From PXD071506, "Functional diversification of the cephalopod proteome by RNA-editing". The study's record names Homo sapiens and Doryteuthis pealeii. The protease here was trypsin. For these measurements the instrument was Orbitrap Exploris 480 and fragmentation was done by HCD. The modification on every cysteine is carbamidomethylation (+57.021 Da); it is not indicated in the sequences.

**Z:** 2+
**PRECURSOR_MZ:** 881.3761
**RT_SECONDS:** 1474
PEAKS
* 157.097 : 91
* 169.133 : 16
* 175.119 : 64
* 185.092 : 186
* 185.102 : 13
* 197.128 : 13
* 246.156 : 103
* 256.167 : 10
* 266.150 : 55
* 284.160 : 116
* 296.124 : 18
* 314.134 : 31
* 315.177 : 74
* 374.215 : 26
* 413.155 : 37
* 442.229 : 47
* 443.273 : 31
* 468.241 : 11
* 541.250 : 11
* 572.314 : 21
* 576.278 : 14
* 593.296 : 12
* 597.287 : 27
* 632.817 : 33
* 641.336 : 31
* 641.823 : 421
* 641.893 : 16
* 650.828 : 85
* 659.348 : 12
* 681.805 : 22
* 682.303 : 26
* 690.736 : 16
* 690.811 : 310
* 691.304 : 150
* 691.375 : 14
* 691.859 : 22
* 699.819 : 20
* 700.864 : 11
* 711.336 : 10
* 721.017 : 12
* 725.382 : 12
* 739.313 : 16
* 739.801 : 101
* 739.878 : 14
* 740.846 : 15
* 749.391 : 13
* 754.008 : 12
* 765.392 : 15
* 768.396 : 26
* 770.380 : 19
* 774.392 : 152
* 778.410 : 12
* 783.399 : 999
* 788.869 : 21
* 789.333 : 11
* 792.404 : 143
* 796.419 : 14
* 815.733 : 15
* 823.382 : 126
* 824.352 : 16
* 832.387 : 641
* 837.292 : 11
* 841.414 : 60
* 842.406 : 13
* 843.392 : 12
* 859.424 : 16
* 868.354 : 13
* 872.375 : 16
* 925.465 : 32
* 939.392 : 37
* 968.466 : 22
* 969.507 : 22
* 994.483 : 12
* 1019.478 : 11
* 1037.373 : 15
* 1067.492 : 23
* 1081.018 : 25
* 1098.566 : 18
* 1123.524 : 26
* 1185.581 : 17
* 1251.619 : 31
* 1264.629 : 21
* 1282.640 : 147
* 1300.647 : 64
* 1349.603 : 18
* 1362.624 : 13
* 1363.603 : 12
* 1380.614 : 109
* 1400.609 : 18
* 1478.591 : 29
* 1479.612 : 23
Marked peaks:
mz,ion
175.119,y1
246.156,y2
413.155,y3
541.250,y4
837.292,y6
1037.373,y8
1478.591,y12
739.801,y12^2
789.333,y13^2
185.092,b2
284.160,b3
468.241,b5
597.287,b6
725.382,b7
796.419,b8
925.465,b9
1349.603,b12
315.177,y3-H3PO4
443.273,y4-H3PO4
572.314,y5-H3PO4
739.313,y6-H3PO4
868.354,y7-H3PO4
939.392,y8-H3PO4
1067.492,y9-H3PO4
1380.614,y12-H3PO4
690.811,y12-H3PO4^2
788.869,y14-H3PO4^2
266.150,b3-H2O
778.410,b8-H2O
994.483,b10-H3PO4
1123.524,b11-H3PO4
1251.619,b12-H3PO4
157.097,a2
256.167,a3
832.387,precursor-H3PO4^2
872.375,precursor-H2O^2
169.133,internal-PV-CO
197.128,internal-PV
296.124,internal-PSE-H2O
314.134,internal-PSE
442.229,internal-PSEK
First choice: SPVPSEKAES(+79.97)EKS(+79.97)AR (confidence 99%)
Share of listed intensity explained: 45%; Cleavages seen: 11 of 14; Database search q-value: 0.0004; Observed mass: 1760.738 Da; Order not shown by the fragments: S1-P2, P4-S5, S10-E11